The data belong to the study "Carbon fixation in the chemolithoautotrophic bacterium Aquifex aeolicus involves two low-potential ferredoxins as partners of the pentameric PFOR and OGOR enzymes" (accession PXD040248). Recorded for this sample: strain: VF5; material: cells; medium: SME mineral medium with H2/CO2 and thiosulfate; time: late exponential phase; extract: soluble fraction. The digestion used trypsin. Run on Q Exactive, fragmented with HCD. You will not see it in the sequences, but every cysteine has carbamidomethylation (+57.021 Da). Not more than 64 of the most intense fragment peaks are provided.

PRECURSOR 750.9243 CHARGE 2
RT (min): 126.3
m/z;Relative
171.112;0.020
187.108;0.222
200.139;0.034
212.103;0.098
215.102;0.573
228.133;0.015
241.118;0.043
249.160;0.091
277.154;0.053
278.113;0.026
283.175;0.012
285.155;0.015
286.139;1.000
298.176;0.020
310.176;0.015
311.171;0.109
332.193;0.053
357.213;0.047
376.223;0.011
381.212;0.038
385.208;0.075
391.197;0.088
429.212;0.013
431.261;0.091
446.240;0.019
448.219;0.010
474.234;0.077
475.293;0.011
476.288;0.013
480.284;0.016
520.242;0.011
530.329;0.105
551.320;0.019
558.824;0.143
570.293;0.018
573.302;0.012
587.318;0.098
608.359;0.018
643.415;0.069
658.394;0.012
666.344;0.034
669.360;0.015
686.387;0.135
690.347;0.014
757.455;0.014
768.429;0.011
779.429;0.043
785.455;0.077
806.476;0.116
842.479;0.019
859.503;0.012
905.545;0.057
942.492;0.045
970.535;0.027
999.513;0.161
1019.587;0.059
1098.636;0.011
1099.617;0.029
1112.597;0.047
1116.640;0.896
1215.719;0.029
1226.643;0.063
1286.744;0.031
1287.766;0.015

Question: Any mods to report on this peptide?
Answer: No, nothing to report.

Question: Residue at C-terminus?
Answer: K = lysine.

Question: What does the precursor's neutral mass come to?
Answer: In daltons, 1499.834, from (m/z − 1.00728) × 2.

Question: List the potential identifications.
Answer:
1) DVAVPNVYIVVGQK (confidence 99%)

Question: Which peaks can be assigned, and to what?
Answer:
171.112 int. VA
187.108 a2
212.103 int. PN
215.102 b2
285.155 int. VGQ
286.139 b3
311.171 int. VPN
332.193 y3
357.213 a4
376.223 int. VYI
385.208 b4
431.261 y4
474.234 int. PNVY
475.293 int. VYIV
530.329 y5
558.824 y10++
587.318 int. PNVYI
608.359 y11++
643.415 y6
686.387 int. PNVYIV
806.476 y7
905.545 y8
1019.587 y9
1099.617 y10-NH3
1116.640 y10
1215.719 y11
1286.744 y12
Further peaks fit a co-eluting peptide: LYNLGYIDAVAYK [z=2] - b2 277.154, y2 310.176, y3 381.212, b3 391.197, y4 480.284, y5 551.320, y6 666.344, y7 779.429, y8 942.492, y9 999.513, y10 1112.597, y11 1226.643